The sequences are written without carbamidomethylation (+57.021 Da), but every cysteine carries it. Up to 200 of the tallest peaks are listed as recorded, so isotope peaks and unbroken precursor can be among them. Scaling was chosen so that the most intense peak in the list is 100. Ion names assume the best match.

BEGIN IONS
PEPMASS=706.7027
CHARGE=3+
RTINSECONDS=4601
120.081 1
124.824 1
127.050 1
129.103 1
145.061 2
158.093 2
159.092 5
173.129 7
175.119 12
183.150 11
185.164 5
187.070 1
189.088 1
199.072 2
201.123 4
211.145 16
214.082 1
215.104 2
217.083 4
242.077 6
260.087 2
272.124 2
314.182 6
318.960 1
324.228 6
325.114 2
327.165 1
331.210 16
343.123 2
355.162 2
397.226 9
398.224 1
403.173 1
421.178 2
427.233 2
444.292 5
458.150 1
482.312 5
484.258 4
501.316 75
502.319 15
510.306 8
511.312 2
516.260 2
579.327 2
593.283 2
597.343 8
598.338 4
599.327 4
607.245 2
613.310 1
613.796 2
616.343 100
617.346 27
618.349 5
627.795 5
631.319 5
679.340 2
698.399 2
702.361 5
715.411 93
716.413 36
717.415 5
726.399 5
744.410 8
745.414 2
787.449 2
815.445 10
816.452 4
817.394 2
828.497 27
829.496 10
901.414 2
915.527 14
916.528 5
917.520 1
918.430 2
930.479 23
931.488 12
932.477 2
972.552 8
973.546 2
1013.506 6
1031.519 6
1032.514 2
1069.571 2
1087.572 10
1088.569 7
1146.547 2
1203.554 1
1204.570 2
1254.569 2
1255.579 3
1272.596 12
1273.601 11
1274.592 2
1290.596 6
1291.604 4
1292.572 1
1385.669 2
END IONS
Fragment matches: y6 = 616.343 | y7 = 715.411 | y5 = 501.316 | a6 = 716.413 | y8 = 828.497 | y6+i = 617.346 | b8 = 930.479 | y3 = 331.210 | b2 = 211.145 | y5+i = 502.319 | y9 = 915.527 | b12-H2O = 1272.596 | b8+i = 931.488 | y1 = 175.119 | b12-H2O+i = 1273.601 | a2 = 183.150 | y8+i = 829.496 | b7 = 815.445 | y11 = 1087.572 | internal PIW = 397.226 | b4 = 510.306 | b6 = 744.410 | b5 = 597.343 | y10 = 972.552 | internal SL-CO = 173.129 | y11+i = 1088.569 | b12 = 1290.596 | internal N(+0.98)GS-H2O = 242.077 | b9 = 1031.519 | b3 = 324.228 | y3-NH3 = 314.182 | b9-H2O = 1013.506 | a6+i = 717.415 | imm. W = 159.092 | y6+2i = 618.349 | y4 = 444.292 | b6-H2O = 726.399 | internal PIWSFA = 702.361 | y9+i = 916.528 | a4 = 482.312 | internal PIWS = 484.258 | internal SL = 201.123 | y6-H2O = 598.338 | internal DT = 217.083 | b7+i = 816.452 | b12+i = 1291.604 | b9+i = 1032.514 | y11-H2O = 1069.571 | internal GS = 145.061 | b13-H2O = 1385.669 | b5-H2O = 579.327 | internal DT-H2O = 199.072 | y1-NH3 = 158.093 | internal N(+0.98)GS = 260.087 | b4+i = 511.312 | a7 = 787.449 | internal VD = 215.104 | b10 = 1146.547 | y14-NH3^2 = 679.340 | b6+i = 745.414 | internal VDG = 272.124 | internal DT-CO = 189.088 | internal AD = 187.070 | b11 = 1203.554 | imm. F = 120.081 | internal GS-H2O = 127.050
Peptide call: LPIWSFADTN(+0.98)GSLVDGLGVR
Estimated confidence: 99%
Elemental formula: C96H148N24O30 | Calculated mass: 2117.0793 Da | Share of listed intensity explained: 91% | Bonds covered: 17 of 19 | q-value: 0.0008 | Protein match: Alkyl hydroperoxide reductase C (ahpC, Q578J3) | Neutral mass: 2117.086 Da | Stretches of unproven order: L1-P2, G18-V19

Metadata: Species: Brucella abortus. Peptides were produced with trypsin as the protease. Which instrument? Q Exactive.